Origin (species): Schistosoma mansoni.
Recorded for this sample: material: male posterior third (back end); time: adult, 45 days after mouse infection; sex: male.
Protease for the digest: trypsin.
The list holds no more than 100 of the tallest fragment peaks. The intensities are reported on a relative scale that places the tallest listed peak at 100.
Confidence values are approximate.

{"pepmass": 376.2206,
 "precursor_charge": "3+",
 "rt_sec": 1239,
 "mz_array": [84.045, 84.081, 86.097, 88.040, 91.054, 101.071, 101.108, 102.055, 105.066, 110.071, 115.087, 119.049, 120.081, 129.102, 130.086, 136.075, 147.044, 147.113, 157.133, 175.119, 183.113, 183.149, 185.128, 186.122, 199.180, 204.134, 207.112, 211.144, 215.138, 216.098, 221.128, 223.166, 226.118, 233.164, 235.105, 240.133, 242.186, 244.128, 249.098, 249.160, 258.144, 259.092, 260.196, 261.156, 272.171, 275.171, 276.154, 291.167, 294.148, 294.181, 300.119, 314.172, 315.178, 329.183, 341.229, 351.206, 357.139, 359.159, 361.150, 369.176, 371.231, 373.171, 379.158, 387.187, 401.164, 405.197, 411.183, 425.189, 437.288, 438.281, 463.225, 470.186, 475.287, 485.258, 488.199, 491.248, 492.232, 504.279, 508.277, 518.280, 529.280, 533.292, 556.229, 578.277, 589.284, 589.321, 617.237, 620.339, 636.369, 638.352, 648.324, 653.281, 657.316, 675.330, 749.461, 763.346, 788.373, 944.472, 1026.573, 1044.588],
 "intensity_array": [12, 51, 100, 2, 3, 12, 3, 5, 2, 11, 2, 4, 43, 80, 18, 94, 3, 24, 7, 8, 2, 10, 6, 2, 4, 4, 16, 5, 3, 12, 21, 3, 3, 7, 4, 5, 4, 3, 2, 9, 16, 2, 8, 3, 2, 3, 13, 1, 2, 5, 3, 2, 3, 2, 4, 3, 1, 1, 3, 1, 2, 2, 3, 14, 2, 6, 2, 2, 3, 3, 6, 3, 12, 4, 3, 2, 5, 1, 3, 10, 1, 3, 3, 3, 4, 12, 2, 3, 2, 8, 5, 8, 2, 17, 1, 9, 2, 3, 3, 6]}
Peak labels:
147.113 → y1
204.134 → y2
275.171 → y3
491.248 → y5
578.277 → y6
675.330 → y7
211.144 → b2
129.102 → y1-H2O
130.086 → y1-NH3
186.122 → y2-H2O
258.144 → y3-NH3
657.316 → y7-H2O
183.149 → a2
300.119 → int PSD
401.164 → int PSDT
84.081 → imm(K-NH3)
86.097 → imm(L/I)
88.040 → imm(D)
101.108 → imm(K)
Potential peptides:
- PLLKPSDTAGK (0.95)
Molecular formula: C50H87N13O16; Share of listed intensity explained: 40%; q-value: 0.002; Neutral mass: 1125.640 Da; Residues whose order the peaks leave open: P1-L2, L3-K4, D7-T8